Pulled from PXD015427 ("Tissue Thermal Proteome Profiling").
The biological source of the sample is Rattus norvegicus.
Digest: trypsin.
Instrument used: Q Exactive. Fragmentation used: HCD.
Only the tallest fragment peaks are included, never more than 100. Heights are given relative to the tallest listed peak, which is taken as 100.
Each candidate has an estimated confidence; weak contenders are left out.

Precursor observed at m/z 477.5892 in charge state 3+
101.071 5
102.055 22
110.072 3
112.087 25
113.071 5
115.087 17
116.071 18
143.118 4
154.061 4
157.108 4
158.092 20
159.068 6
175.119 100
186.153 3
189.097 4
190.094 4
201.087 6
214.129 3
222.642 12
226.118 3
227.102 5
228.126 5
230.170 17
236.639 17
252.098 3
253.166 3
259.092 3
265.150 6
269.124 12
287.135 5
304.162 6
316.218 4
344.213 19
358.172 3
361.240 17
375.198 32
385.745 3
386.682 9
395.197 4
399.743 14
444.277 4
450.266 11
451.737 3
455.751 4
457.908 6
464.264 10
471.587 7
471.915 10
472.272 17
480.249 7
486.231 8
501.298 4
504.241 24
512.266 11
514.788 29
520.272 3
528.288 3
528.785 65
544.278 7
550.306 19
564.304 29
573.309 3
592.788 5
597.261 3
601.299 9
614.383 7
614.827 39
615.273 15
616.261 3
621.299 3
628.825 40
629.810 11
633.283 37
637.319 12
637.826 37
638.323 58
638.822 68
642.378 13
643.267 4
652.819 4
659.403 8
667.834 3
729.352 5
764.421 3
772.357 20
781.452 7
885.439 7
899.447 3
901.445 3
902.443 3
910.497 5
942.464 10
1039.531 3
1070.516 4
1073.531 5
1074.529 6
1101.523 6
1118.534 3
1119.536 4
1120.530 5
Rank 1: (tmt)-NQGLREEAER (99%)
Modifications: a TMT 6/10/11-plex tag on the N-terminus
Explained intensity: 56%
Backbone bonds with an ion: 9 of 9
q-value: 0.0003
Order not fixed by the main ion series: none
Identified fragments:
101.071: imm Q
102.055: imm E
112.087: imm R-NH3
157.108: y1-H2O
158.092: y1-NH3
175.119: y1
201.087: int EA
230.170: whole tag
259.092: int EE
287.135: y2-NH3
304.162: y2
316.218: a1
344.213: b1
358.172: y3-NH3
375.198: y3
386.682: y6-NH3^2+
395.197: y6^2+
399.743: b5^2+
444.277: a2
451.737: y7^2+
455.751: b6-NH3^2+
464.264: b6^2+
471.587: precursor-H2O^3+
471.915: precursor-NH3^3+
472.272: b2
480.249: y8^2+
486.231: y4-H2O
501.298: a3
504.241: y4
512.266: b3-NH3
520.272: b7-NH3^2+
528.785: b7^2+
544.278: y9^2+
564.304: b8^2+
614.383: a4
615.273: y5-H2O
616.261: y5-NH3
628.825: b9^2+
633.283: y5
642.378: b4
772.357: y6-NH3
781.452: b5-NH3
885.439: y7-NH3
910.497: b6-NH3
942.464: y8-NH3
1039.531: b7-NH3
1070.516: y9-NH3